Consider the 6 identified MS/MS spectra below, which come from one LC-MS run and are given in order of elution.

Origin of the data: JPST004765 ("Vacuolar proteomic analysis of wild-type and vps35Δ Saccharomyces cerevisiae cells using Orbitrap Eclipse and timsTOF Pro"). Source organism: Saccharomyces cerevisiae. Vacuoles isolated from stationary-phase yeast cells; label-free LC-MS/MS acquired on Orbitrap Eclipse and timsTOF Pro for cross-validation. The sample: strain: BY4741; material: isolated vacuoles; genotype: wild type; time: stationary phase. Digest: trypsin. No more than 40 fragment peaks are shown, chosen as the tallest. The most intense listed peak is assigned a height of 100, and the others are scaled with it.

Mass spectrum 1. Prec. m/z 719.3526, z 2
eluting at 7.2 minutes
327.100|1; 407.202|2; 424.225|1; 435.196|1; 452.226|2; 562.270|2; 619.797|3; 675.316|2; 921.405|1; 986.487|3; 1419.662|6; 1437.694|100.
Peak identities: 986.487 = y9, 562.270 = y10(2+), 452.226 = b4, 921.405 = b8, 435.196 = b4-NH3, 1437.694 = precursor
Likeliest peptide: SLNHPENEPSSVK
Probability: 0.90
Next best: none in contention
Error: +0.7 ppm
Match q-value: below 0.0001

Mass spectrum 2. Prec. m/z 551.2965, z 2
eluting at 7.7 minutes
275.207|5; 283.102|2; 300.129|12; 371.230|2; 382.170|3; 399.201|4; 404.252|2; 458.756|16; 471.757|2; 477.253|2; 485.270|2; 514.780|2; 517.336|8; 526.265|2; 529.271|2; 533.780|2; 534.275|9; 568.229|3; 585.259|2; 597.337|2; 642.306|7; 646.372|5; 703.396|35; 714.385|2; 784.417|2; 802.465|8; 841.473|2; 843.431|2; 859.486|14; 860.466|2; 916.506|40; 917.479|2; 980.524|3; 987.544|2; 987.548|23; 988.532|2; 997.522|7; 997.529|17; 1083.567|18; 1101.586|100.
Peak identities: 275.207 = y2, 404.252 = y3, 517.336 = y4, 646.372 = y5, 703.396 = y6, 802.465 = y7, 859.486 = y8, 916.506 = y9, 458.756 = y9(2+), 987.548 = y10, 300.129 = b4, 399.201 = b5, 585.259 = b7, 841.473 = y8-H2O, 485.270 = y10-H2O(2+), 283.102 = b4-NH3, 382.170 = b5-NH3, 568.229 = b7-NH3, 1101.586 = precursor, 371.230 = internal-LEK
Likeliest peptide: NAGGVGELEKK
Probability: 0.99
Next best: none in contention
Error: -3.8 ppm
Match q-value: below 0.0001

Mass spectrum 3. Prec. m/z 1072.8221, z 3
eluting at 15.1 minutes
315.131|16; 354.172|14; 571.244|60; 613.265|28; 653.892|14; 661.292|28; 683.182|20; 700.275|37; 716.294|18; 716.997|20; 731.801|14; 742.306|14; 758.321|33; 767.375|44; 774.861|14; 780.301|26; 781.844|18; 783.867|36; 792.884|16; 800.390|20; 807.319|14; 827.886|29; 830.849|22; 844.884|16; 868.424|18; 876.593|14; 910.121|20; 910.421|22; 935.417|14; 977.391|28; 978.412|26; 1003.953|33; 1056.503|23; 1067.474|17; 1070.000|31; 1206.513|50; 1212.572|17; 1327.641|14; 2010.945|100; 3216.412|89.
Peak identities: 977.391 = y8, 1206.513 = y11, 781.844 = y14(2+), 910.421 = y17(2+), 1067.474 = y20(2+), 315.131 = b3, 571.244 = b5, 767.375 = b7, 868.424 = b8, 1212.572 = b11, 2010.945 = b19
Likeliest peptide: QEGQQPVTSQEGQSVADQIGATGYYEC(+57.02)SAK
Probability: 0.90
Next best: none in contention
Error: +4.1 ppm
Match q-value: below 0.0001

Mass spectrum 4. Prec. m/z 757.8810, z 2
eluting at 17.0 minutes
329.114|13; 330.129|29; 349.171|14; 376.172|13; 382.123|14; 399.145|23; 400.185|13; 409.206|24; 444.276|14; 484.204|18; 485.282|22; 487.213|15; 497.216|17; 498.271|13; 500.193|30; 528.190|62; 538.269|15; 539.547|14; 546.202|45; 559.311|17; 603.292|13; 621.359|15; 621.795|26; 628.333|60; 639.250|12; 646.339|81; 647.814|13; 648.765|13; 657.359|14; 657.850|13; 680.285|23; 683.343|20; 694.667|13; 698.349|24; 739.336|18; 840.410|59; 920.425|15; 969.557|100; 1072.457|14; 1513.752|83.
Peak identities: 444.276 = y4, 559.311 = y5, 646.339 = y6, 969.557 = y9, 485.282 = y9(2+), 330.129 = b3, 546.202 = b5, 628.333 = y6-H2O, 399.145 = b4-H2O, 528.190 = b5-H2O
Likeliest peptide: EAESEPLISDPLSK
Probability: 0.90
Next best: none in contention
Error: -2.5 ppm
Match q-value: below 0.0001

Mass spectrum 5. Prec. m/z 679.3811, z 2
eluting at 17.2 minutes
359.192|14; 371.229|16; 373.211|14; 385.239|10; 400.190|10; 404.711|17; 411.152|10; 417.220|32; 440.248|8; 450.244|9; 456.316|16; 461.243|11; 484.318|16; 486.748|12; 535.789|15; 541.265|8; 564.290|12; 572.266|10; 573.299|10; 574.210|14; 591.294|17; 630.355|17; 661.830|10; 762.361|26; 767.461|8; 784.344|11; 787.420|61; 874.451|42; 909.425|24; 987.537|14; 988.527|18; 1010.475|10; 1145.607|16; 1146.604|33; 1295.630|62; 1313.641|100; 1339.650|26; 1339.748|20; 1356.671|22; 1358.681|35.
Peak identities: 591.294 = y5, 787.420 = y7, 874.451 = y8, 987.537 = y9, 1145.607 = y11, 371.229 = b4, 484.318 = b5, 767.461 = b8, 535.789 = y10-H2O(2+), 456.316 = a5, 359.192 = internal-GTLS
Likeliest peptide: VIGTLSPVDDITK
Probability: 0.90
Next best: none in contention
Error: -1.8 ppm
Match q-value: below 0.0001

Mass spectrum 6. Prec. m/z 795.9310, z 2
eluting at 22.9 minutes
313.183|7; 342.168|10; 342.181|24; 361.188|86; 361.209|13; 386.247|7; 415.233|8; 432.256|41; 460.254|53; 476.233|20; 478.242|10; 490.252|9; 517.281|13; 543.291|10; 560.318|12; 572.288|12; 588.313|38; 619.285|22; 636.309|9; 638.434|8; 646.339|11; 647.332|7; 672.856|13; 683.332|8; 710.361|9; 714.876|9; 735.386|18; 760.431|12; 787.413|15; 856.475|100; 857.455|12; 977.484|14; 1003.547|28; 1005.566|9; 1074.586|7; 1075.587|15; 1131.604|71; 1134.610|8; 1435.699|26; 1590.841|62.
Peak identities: 361.209 = y3, 476.233 = y4, 646.339 = y6, 856.475 = y8, 1003.547 = y9, 1074.586 = y10, 1131.604 = y11, 672.856 = y13(2+), 361.188 = b3, 460.254 = b4, 517.281 = b5, 588.313 = b6, 735.386 = b7, 572.288 = y5-NH3, 560.318 = a6, 787.413 = precursor-NH3(2+), 415.233 = internal-FPIG
Likeliest peptide: FVNVGAFPIGIDVDK
Probability: 0.99
Next best: none in contention
Error: +1.3 ppm
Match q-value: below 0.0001